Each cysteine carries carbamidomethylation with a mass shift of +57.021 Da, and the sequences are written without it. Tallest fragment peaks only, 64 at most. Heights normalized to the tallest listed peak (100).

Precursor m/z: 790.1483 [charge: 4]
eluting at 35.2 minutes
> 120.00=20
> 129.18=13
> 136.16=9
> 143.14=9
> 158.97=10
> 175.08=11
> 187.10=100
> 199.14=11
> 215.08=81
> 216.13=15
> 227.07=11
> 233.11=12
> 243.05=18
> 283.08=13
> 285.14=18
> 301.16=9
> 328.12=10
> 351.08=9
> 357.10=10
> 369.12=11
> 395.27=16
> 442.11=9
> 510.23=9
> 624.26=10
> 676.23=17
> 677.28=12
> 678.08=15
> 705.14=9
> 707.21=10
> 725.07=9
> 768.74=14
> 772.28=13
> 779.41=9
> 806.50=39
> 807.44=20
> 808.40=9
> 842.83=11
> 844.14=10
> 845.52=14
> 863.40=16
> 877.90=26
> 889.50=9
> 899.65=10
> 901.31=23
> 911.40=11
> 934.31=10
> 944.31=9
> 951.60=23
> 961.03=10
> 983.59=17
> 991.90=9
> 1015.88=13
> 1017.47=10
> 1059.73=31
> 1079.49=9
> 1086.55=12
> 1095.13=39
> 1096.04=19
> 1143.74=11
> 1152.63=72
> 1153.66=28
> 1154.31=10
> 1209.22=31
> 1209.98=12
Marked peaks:
* 175.08 = y1
* 676.23 = y5
* 395.27 = y6 2+
* 1017.47 = y8
* 842.83 = y14 2+
* 877.90 = y15 2+
* 1015.88 = y17 2+
* 1059.73 = y18 2+
* 1095.13 = y19 2+
* 1152.63 = y20 2+
* 1209.22 = y21 2+
* 806.50 = y21 3+
* 863.40 = y23 3+
* 901.31 = y24 3+
* 944.31 = y25 3+
* 215.08 = b2
* 328.12 = b3
* 285.14 = y2-H2O
* 187.10 = a2
* 951.60 = y16 2+ or b9-H2O
* 120.00 = immonium F
Ranked matches:
- TLIENGLIDASEFAAHEDVDEVLMEIKR (0.99)
Molecular formula: C137H221N35O48S
Monoisotopic mass: 3156.5649 Da
Mass error: -0.3 ppm
Backbone bonds with an ion: 15 of 27
Precursor neutral mass: 3156.564 Da
Order taken from the database: T1-L2, G6-L7, E12-F13, A15-D20, E21-V22, M24-K27

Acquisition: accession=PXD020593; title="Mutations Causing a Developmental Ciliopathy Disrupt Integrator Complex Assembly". The study's record names Drosophila melanogaster and Homo sapiens. Recorded for this sample: strain: S2. Digested with trypsin. The peptides were measured on Orbitrap Fusion. Fragments were measured at unit resolution, so match them within 0.5 m/z.